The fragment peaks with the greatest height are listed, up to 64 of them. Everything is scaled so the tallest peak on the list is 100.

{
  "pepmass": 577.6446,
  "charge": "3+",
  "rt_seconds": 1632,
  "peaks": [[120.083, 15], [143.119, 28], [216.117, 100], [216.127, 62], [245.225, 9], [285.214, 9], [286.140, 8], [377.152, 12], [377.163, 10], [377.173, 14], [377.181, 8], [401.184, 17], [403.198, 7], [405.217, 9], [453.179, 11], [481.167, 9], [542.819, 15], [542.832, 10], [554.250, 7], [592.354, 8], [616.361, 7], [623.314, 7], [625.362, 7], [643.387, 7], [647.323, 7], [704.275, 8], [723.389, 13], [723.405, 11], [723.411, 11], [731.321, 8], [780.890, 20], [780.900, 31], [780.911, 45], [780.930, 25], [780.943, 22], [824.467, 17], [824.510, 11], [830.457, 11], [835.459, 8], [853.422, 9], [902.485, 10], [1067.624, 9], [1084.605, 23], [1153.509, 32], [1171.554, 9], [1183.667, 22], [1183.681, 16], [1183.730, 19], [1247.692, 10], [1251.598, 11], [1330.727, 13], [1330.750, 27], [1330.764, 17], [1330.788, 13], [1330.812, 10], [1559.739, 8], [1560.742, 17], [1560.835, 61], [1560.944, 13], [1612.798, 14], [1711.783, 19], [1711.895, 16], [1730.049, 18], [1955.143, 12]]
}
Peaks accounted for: 1084.605 y11 | 542.819 y11²⁺ | 1183.681 y12 +V | 592.354 y12²⁺ | 1330.764 y13 +F | 723.389 y14²⁺ +D | 1560.835 y15 +D | 780.911 y15²⁺ | 286.140 b3 +GID | 824.467 y8-NH3 | 143.119 a2 | 120.083 imm F
What it could be:
* GIDDFVSGVPRAARTLG [90%]
Precursor error: +0.5 ppm | Share of listed intensity explained: 25% | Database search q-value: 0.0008 | Protein: Integrin alpha-V (ITGAV, P06756) | Location: 265-281 | Organism: Homo sapiens | Measured neutral mass: 1729.912 Da

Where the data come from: Taxon: Homo sapiens. Experimental condition: run type: fraction series; strain: IHW09052; material: HLA-homozygous B lymphoblastoid cells; medium: RPMI with 15% fetal bovine serum and sodium pyruvate; extract: HLA-DQ-bound peptides (SPVL3 antibody affinity eluate); fraction: RP-HPLC fraction 22. Digestion enzyme: none used. Instrument used: TripleTOF 5600.